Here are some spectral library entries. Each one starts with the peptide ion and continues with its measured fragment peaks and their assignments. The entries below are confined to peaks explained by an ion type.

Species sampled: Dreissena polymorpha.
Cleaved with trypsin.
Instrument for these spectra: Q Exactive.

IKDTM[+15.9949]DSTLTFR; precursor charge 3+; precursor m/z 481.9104
120.081 32 imm F
158.093 17 y1-NH3+
171.076 12 int(ST-H2O)
175.119 69 y1+
187.144 26 int(TL-CO)
189.087 10 int(ST)
197.128 5 int(TL-H2O)
199.071 9 int(DT-H2O)
215.139 14 int(TL)
217.081 5 int(DT)
221.128 19 int(TF-CO)
242.186 10 b2+
249.122 5 int(TF)
263.068 5 int(M[+15.9949]D)
305.161 11 y2-NH3+
322.187 25 y2+
364.118 9 int(DTM[+15.9949])
406.209 6 y3-NH3+
423.235 100 y3+
519.291 4 y4-NH3+
536.320 69 y4+
541.296 5 b5-CH4SO+
637.368 58 y5+
720.323 11 b6+
724.405 17 y6+
839.420 12 y7+
How sure: 98%

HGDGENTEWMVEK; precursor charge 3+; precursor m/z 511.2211
110.072 33 imm H
129.102 100 y1-H2O+
130.086 5 y1-NH3+
147.113 7 y1+
159.091 14 imm W
195.088 5 b2+
258.144 10 y2-H2O+
276.155 8 y2+
310.116 2 b3+
367.135 5 b4+
375.224 9 y3+
468.186 4 a5+
496.179 13 b5+
506.264 6 y4+
610.221 10 b6+
How sure: 99%

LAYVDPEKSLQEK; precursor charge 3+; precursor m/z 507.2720
129.102 48 y1-H2O+
130.086 10 y1-NH3+
136.076 66 imm Y
147.113 15 y1+
157.134 100 a2+
185.128 30 b2+
258.146 9 y2-H2O+
378.164 5 int(YVD)
479.764 35 y8++
537.277 5 y9++
604.330 12 y5+
659.353 4 b6+
668.338 9 y11++
687.343 14 b12++
703.857 4 y12++
732.418 12 y6+
958.519 35 y8+
1073.552 15 y9+
How sure: 99%